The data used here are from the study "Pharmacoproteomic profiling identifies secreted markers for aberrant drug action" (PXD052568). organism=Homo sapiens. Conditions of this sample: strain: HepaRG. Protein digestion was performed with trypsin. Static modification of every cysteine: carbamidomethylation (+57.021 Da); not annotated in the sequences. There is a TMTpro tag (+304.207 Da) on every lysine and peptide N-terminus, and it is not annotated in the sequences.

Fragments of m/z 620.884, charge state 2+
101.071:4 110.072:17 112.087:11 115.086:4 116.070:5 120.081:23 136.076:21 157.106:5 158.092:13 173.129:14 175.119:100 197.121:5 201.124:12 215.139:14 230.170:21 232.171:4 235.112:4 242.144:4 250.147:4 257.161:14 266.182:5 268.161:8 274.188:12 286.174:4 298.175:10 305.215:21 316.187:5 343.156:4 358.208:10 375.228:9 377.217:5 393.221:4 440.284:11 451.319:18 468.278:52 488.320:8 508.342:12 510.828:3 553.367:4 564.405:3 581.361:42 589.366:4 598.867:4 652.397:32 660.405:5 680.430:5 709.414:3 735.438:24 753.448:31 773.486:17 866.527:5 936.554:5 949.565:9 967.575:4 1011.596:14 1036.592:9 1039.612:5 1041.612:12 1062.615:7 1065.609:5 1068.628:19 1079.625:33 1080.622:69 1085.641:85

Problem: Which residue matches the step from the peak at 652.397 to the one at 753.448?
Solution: The interval measures 101.051 and matches threonine (T), residue mass 101.048.

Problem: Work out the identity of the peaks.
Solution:
112.087: immonium R-NH3
136.076: immonium Y
158.092: y1-NH3
173.129: internal TV-CO
175.119: y1
201.124: internal TV
215.139: internal TL
257.161: y2-NH3
274.188: y2
286.174: internal LAT
298.175: internal TLT-H2O
305.215: whole tag
316.187: internal TLT
358.208: y3-NH3
440.284: a1
468.278: b1
488.320: y4
553.367: a2
581.361: b2
589.366: y5
652.397: b3
660.405: y6
735.438: b4-H2O
753.448: b4
773.486: y7
866.527: b5
949.565: b6-H2O
967.575: b6

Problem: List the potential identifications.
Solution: YLATLTVR [99%]